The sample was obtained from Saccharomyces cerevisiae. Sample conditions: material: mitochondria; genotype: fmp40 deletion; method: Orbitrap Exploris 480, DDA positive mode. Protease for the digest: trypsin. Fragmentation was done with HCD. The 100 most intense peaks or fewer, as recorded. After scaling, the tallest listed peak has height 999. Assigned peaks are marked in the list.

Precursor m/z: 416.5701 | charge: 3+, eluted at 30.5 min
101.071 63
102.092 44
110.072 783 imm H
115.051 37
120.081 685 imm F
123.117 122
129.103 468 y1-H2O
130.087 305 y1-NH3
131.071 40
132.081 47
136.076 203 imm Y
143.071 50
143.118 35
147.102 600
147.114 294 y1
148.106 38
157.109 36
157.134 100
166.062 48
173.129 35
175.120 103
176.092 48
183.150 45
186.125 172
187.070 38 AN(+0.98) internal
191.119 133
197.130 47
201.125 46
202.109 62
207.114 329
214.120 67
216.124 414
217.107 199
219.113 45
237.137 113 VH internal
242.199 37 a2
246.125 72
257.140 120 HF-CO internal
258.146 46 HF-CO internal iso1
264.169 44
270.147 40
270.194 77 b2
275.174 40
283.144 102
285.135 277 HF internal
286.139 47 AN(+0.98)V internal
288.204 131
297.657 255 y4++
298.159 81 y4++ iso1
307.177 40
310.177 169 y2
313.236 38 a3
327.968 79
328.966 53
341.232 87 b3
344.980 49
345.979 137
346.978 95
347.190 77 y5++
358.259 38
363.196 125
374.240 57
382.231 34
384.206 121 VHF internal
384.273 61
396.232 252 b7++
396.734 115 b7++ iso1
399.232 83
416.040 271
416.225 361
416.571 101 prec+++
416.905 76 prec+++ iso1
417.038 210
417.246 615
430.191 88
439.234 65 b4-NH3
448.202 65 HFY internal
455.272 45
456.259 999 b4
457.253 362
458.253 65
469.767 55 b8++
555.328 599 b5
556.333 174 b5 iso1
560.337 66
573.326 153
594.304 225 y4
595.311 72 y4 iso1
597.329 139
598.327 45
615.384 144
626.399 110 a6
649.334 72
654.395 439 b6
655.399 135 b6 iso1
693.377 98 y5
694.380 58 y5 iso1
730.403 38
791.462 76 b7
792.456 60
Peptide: RIAN(+0.98)VVHFYK - confident, 99%
PTMs: deamidation on N4; Elemental formula: C59H90N16O14; Precursor error: +5.0 ppm; Matched intensity: 53%; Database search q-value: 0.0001; From protein: ATP synthase subunit f, mitochondrial (ATP17, Q06405); Location: 29-38; Order not fixed by the main ion series: R1-I2